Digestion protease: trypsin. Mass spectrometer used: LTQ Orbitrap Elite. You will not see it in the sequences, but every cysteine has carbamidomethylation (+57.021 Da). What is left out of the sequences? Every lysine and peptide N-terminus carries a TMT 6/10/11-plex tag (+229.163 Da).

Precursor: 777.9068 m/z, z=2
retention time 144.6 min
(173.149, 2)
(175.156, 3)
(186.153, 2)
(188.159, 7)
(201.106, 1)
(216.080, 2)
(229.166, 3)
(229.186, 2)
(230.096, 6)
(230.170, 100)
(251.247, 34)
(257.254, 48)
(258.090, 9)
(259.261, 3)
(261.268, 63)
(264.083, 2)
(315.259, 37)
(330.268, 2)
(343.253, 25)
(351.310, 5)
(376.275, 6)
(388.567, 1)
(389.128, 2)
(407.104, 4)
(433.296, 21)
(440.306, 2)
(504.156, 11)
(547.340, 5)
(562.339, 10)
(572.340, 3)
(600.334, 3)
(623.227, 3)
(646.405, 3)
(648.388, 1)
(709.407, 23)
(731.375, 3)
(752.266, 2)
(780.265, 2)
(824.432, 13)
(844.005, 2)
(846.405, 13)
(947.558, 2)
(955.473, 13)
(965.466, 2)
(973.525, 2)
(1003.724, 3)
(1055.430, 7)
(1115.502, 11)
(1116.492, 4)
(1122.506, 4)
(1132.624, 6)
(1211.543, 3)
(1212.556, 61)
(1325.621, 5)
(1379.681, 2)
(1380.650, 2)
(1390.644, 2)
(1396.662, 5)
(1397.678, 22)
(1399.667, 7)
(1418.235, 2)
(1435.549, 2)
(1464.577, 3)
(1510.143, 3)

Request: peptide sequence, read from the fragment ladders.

Precursor m/z = 777.9068, charge = 2+, neutral mass = 1553.799 Da.

y ladder (C-terminus first), start = water + proton (19.018):
y1 376.275: +357.257 = K(+229.16)
y2 433.296: +57.021 = G
y3 562.339: +129.043 = E
y4 709.407: +147.068 = F
y5 824.432: +115.025 = D
y6 955.473: +131.041 = M
y7 1115.502: +160.029 = C(+57.02)
y8 1212.556: +97.054 = P
Final y -> MH+: 342.25 = L/I with the terminal +229.16

b ladder from the N-terminus, baseline proton = 1.007:
b1 343.253: +342.246 = L/I with the terminal +229.16
b2 440.306: +97.053 = P
b3 600.334: +160.028 = C(+57.02)
b4 731.375: +131.041 = M
b5 846.405: +115.030 = D
b7 1122.506: +276.101 = maybe E + F; order not shown
Last b ion to MH+ minus water: 414.29 = maybe G + K(+229.16); order not shown

The peptide matched here is LPCMDFEGK; its mass is calculated as 1553.799 Da. The masses do not tell L from I, so that choice is not read from the ladders.

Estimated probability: 99%
Peak identities:
y1: 376.28
y2: 433.30
y3: 562.34
y4: 709.41
y5: 824.43
y6: 955.47
y7: 1115.50
y8: 1212.56
b1: 343.25
b2: 440.31
b3: 600.33
b4: 731.38
b5: 846.41
b7: 1122.51
a1: 315.26
a3: 572.34
internal PCM: 389.13
internal CMD: 407.10
internal PCMD: 504.16
internal PCMDFE: 780.27
whole tag: 230.17